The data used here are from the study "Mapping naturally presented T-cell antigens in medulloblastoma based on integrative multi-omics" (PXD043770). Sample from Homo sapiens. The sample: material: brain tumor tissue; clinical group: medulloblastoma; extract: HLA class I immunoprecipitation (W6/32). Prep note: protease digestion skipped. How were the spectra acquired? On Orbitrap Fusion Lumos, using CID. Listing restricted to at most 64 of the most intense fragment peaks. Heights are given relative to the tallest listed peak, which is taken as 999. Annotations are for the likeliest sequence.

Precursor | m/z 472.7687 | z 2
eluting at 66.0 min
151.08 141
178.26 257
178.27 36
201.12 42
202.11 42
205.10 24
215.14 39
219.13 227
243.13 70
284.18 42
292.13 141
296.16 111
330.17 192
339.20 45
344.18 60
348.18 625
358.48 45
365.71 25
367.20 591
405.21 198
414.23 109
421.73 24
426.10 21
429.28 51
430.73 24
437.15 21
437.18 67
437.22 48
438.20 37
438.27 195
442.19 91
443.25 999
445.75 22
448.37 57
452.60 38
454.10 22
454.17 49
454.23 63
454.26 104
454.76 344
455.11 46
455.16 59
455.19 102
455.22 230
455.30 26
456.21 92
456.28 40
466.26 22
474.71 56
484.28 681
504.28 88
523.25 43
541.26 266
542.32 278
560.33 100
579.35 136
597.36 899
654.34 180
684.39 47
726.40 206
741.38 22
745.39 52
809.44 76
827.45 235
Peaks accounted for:
201.12,y2-H2O
215.14,a2
219.13,y2
243.13,b2
296.16,b3-H2O
330.17,y3-H2O
344.18,internal-IET
348.18,y3
367.20,b4-H2O
443.25,y4-H2O
456.28,a5
466.26,b5-H2O
484.28,b5
542.32,y5-H2O
560.33,y5
579.35,b6-H2O
597.36,b6
684.39,y7-H2O
726.40,b7
809.44,b8-H2O
827.45,b8
Interpretation: EIAAVIETV - near certain, 99%
Theoretical neutral mass: 943.5226 Da | Intensity explained: 61% | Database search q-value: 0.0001 | Protein: COMM domain-containing protein 6 (COMMD6, Q7Z4G1) | Protein positions: 77-85 | Precursor neutral mass: 943.523 Da | Order not fixed by the main ion series: E1-I2
Likely interfering peptide: AEPGSVISW [z=2] - y1 205.10, y2 292.13, y3 405.21, b5 442.19, y4 504.28, b6 541.26, b7 654.34, b8 741.38, y7 745.39